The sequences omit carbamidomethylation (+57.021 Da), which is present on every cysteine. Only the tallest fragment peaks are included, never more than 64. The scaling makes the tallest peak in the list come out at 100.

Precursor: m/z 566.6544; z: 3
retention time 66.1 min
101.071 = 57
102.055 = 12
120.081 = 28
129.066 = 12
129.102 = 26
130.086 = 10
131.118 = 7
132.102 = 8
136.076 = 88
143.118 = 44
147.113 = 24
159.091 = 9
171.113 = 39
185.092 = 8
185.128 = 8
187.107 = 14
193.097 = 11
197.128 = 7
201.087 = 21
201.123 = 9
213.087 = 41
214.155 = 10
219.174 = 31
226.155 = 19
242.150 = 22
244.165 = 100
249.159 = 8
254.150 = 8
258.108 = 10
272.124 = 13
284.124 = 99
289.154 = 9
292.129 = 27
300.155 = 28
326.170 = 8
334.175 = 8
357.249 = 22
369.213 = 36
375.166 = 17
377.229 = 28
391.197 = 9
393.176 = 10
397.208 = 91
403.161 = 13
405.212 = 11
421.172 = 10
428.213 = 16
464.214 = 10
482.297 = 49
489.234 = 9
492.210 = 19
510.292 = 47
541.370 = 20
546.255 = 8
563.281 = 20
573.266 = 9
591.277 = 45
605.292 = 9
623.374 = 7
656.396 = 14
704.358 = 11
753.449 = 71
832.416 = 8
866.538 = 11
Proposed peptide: VAEAGYIQLPDALLPK 0.99
Elemental formula: C79H128N18O23; Precursor mass error: +0.8 ppm; Intensity explained: 69%; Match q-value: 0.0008; Protein: Phosphate-binding protein (Synpcc7942_2444, Q31KE5); Location: 294-309; Cleavage: one end was not made by the enzyme; Order not fixed by the main ion series: V1-A2, A4-G5, A12-L13
Peak annotations: 101.071 imm(Q) | 102.055 imm(E) | 129.102 y1-H2O | 130.086 y1-NH3 | 136.076 imm(Y) | 143.118 a2 | 147.113 y1 | 171.113 b2 | 226.155 y2-H2O | 244.165 y2 | 258.108 int. EAG | 272.124 int. AEA | 284.124 int. PDA | 292.129 int. AGY | 300.155 b3 | 326.170 int. LPD | 334.175 int. GYI | 357.249 y3 | 377.229 y7²⁺ | 397.208 int. LPDA | 405.212 int. YIQ | 421.172 int. EAGY | 428.213 b5 | 510.292 int. PDALL | 541.370 y5 | 563.281 a6 | 573.266 b6-H2O | 591.277 b6 | 656.396 y6 | 704.358 b7 | 753.449 y7 | 832.416 b8 | 866.538 y8

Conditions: The specimen is from Synechococcus elongatus PCC 7942 = FACHB-805. Sample conditions: strain: PCC 7942; material: isolated thylakoid membranes; genotype: wild type; medium: BG11; treatment: growth light (40 µmol photons m-2 s-1); time: 14 days. Enzyme used for proteolysis: trypsin. What were the spectra measured on? Q Exactive.